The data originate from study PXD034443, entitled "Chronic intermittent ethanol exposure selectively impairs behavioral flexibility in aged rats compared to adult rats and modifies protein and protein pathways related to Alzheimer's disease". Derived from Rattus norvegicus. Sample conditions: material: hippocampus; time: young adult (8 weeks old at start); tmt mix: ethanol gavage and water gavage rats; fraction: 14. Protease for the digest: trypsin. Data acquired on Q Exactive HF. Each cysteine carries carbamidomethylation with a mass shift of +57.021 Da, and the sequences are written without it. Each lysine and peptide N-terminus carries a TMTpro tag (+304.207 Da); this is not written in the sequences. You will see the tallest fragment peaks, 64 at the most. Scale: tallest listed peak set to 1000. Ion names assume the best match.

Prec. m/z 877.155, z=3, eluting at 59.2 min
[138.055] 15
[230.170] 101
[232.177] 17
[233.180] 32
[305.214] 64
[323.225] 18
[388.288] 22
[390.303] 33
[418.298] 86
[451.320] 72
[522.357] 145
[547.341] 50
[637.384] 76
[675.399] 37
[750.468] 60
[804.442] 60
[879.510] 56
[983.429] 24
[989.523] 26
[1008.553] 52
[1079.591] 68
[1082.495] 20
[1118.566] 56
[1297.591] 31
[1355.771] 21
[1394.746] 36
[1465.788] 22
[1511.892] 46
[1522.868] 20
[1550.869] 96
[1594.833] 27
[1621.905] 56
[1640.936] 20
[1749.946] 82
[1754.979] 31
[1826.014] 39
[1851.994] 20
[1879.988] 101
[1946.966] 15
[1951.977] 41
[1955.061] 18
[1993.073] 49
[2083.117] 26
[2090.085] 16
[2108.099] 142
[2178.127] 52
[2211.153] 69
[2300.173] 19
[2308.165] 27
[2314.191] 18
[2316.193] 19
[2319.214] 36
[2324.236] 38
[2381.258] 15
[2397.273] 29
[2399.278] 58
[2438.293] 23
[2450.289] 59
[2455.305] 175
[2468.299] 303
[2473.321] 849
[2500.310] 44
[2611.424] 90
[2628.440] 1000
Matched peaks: 522.357 is y_2, 2108.099 is b_13, 1879.988 is b_11, 1550.869 is b_8, 418.298 is b_1, 637.384 is y_3, 451.320 is y_1, 1079.591 is y_7, 305.214 is intact tag, 750.468 is y_4, 804.442 is b_4, 1118.566 is b_7, 879.510 is y_5, 1621.905 is b_9, 1008.553 is y_6, 547.341 is b_2, 1993.073 is b_12, 1511.892 is y_8, 1826.014 is y_11, 675.399 is b_3, 390.303 is a_1, 1754.979 is y_10, 989.523 is b_6, 2083.117 is y_13, 1640.936 is y_9, 1522.868 is a_8, 1851.994 is a_11, 1955.061 is y_12, 2090.085 is b_13-H2O
Leading candidate: IEQEANEKAEEIDAK - 0.99
Explained intensity: 32%
Backbone bonds with an ion: 14 of 14
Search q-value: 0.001
Specificity: one end was not made by the enzyme